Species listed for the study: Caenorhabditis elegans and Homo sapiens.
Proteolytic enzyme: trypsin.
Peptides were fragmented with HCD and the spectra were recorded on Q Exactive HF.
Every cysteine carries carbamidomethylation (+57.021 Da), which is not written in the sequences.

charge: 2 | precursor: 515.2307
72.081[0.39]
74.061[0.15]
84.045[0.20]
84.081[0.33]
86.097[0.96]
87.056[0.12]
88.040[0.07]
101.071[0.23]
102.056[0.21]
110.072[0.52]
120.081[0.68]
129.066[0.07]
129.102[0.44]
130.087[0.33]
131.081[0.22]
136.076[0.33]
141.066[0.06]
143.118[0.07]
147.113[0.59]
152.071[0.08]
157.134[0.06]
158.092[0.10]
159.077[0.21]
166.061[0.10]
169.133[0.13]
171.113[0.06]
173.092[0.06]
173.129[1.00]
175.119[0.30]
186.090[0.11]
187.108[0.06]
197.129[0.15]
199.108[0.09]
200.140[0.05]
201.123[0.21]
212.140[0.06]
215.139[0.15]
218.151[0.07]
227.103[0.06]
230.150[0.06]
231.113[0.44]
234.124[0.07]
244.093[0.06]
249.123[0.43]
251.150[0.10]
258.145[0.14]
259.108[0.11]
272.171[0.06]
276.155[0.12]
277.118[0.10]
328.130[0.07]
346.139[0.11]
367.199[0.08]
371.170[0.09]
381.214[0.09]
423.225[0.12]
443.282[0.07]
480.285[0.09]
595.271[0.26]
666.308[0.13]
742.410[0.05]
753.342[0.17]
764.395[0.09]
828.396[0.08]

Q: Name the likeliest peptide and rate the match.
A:
1) EFSAGDFEK (confidence 99%)

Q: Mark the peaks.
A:
y1 147.113
y2 276.155
y3 423.225
y5 595.271
y6 666.308
y7 753.342
b2 277.118
y1-18 129.102
y1-17 130.087
y2-18 258.145
b2-18 259.108
b3-18 346.139
a1 102.056
a2 249.123
AGD internal 244.093
E-18 immonium 84.045
K-17 immonium 84.081
D immonium 88.040
F immonium 120.081

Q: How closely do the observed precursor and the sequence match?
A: The error is +1.7 ppm relative to the theoretical m/z of 515.2298.